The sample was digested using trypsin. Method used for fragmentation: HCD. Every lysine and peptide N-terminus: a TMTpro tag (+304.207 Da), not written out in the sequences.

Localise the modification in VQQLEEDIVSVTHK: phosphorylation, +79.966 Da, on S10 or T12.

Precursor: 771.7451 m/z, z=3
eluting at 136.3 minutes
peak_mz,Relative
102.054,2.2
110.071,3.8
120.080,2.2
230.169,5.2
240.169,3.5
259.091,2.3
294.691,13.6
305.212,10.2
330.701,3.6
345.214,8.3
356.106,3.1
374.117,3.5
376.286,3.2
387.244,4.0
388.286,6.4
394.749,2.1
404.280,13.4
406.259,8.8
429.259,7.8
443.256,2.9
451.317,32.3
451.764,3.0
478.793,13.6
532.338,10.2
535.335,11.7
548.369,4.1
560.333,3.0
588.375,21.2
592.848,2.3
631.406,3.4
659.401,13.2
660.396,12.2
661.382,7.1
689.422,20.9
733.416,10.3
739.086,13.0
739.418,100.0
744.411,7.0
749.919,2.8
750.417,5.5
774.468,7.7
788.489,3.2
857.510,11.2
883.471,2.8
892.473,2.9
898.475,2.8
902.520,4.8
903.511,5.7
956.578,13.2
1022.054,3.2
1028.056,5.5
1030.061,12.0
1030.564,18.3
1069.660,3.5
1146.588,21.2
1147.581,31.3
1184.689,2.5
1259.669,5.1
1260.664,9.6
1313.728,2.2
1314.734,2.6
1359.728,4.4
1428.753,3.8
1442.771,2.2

Modification at S10 explains y3²⁺ at 345.214, y3 at 689.422 and y4 at 788.489; modification at T12 does not. Assigned site S10: VQQLEEDIVS(+79.97)VTHK.

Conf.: 0.99
Fragment ions: 451.32 -> y1, 1146.59 -> b7, 588.38 -> y2, 689.42 -> y3, 478.79 -> y6-H3PO4²⁺, 294.69 -> y2²⁺, 404.28 -> b1, 956.58 -> y6-H3PO4, 739.09 -> prec-H3PO4³⁺, 660.40 -> b3, 535.34 -> y7-H3PO4²⁺, 857.51 -> y5-H3PO4, 305.21 -> cleaved tag, 532.34 -> b2, 345.21 -> y3²⁺, 429.26 -> y5-H3PO4²⁺, 1259.67 -> b8, 902.52 -> b5, 110.07 -> imm H, 1069.66 -> y7-H3PO4, 374.12 -> internal EED, 788.49 -> y4, 376.29 -> a1, 356.11 -> internal EED-H2O, 1314.73 -> y9-H3PO4 isotope, 1184.69 -> y8-H3PO4, 592.85 -> y8-H3PO4²⁺, 259.09 -> internal EE, 1442.77 -> y10-H3PO4, 1313.73 -> y9-H3PO4, 102.05 -> imm E, 394.75 -> y4²⁺